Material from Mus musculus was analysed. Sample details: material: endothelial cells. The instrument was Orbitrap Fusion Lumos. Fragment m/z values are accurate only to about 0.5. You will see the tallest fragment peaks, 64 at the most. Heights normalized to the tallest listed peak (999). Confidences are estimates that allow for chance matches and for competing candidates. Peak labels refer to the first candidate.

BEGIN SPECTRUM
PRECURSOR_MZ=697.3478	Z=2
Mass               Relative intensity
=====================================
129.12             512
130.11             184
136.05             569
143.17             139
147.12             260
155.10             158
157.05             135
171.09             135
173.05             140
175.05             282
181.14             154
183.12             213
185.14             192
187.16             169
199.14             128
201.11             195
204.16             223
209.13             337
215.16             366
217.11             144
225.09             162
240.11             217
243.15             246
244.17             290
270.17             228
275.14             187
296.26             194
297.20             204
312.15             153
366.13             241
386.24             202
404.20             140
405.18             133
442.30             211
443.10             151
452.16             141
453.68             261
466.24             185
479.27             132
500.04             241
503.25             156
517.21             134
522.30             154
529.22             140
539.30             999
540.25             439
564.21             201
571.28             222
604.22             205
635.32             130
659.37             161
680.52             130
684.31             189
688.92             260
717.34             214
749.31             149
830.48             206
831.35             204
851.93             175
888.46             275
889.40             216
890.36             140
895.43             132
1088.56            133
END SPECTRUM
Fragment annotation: nothing assigned
Best match: no confident match
Precursor neutral mass: 1392.681 Da